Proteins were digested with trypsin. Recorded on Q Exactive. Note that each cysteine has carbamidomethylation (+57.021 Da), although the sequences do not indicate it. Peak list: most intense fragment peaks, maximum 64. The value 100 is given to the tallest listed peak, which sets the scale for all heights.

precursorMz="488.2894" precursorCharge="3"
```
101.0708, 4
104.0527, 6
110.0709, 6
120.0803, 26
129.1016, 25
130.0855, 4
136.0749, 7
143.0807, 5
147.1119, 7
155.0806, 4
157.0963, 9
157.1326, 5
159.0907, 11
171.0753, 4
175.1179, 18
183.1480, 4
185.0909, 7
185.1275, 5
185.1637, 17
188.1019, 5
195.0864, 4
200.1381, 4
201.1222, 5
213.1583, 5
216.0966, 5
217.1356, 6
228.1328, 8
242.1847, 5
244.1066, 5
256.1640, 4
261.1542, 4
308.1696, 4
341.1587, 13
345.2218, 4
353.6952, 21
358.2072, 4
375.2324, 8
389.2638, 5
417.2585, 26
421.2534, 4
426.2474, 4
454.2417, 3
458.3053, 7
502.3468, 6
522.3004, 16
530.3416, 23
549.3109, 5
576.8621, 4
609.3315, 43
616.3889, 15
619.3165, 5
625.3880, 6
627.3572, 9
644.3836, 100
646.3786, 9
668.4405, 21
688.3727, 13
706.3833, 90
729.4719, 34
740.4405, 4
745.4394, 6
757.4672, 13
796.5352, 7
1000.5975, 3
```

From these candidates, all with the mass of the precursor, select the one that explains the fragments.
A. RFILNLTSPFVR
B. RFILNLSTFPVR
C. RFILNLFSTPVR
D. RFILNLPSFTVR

RFILNLPSFTVR, option D.

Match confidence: confident
Ions assigned: y1 +R (175.1179) | y3 +TV (375.2324) | y4 +F (522.3004) | y5 +S (609.3315) | y6 +P (706.3833) | y6^2+ (353.6952) | b3 +RFI (417.2585) | b4 +L (530.3416) | b5 +N (644.3836) | b6 +L (757.4672) | y3-NH3 (358.2072) | y6-H2O (688.3727) | b5-NH3 (627.3572) | b6-NH3 (740.4405) | a3 (389.2638) | a4 (502.3468) | a5 (616.3889) | a6 (729.4719) | internal PS-CO (157.0963) | internal PS (185.0909) | internal LN-CO (200.1381) | internal TV (201.1222) | internal LN (228.1328) | imm F (120.0803)